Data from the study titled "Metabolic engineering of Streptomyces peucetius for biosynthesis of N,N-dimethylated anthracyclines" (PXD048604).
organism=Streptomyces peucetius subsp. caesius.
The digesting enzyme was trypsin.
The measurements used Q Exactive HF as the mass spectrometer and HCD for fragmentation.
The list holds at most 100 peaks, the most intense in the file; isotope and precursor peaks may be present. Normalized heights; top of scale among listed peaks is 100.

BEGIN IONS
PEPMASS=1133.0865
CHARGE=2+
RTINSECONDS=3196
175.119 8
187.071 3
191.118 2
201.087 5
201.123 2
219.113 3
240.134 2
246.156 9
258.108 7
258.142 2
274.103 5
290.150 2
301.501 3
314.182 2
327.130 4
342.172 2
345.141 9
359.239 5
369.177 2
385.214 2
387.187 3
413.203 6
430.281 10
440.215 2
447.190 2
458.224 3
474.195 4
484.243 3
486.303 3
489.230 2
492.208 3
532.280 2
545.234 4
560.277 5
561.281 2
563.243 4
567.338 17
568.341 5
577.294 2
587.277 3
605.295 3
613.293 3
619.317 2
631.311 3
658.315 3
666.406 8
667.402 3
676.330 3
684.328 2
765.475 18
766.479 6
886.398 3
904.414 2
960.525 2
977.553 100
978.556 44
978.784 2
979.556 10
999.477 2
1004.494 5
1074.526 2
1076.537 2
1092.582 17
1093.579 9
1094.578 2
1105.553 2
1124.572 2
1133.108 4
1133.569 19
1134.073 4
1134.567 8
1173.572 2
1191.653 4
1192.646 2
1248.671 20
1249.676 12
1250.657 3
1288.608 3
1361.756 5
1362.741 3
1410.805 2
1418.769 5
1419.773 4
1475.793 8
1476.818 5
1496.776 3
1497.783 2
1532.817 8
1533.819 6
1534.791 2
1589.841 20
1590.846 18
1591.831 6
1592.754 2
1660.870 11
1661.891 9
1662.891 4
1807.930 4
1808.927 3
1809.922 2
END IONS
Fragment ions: 175.12 y1, 246.16 y2, 359.24 y3, 430.28 y4, 567.34 y5, 666.41 y6, 765.48 y7, 977.55 y9, 1092.58 y10, 1191.65 y11, 1248.67 y12, 1361.76 y13, 1418.77 y14, 1475.79 y15, 1532.82 y16, 1589.84 y17, 1660.87 y18, 1807.93 y19, 1076.54 y23(2+), 201.12 b2, 258.14 b3, 387.19 b4, 458.22 b5, 605.30 b6, 676.33 b7, 904.41 b11, 1074.53 b13, 1173.57 b14, 1288.61 b15, 960.53 y9-NH3, 240.13 b3-H2O, 369.18 b4-H2O, 440.22 b5-H2O, 587.28 b6-H2O, 658.32 b7-H2O, 886.40 b11-H2O, 999.48 b12-H2O, 577.29 a6, 1124.57 parent-NH3(2+), 187.07 int(GE), 191.12 int(AF-CO), 201.09 int(EA), 219.11 int(AF), 258.11 int(GEA), 274.10 int(SGE), 290.15 int(AFA), 345.14 int(SGEA), 619.32 int(PDVVHA), 568.34 y5+i, 766.48 y7+i, 978.56 y9+i, 979.56 y9+2i, 1093.58 y10+i, 1094.58 y10+2i, 1192.65 y11+i, 1249.68 y12+i, 1419.77 y14+i, 1533.82 y16+i, 1590.85 y17+i, 1808.93 y19+i, 1809.92 y19+2i
First choice: LSGEAFAGGGGLGVDPDVVHAIAR
ID confidence: 0.99
Runners-up: n/a
PTMs: none
Chemical formula: C99H157N29O32
Calculated mass: 2264.1549 Da
Error: +1.5 ppm
Bond coverage: 22 of 23
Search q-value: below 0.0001
Protein: Uridylate kinase (pyrH, A0ABY6ICE9)
Location: 23-46
Order not fixed by the main ion series: P16-D17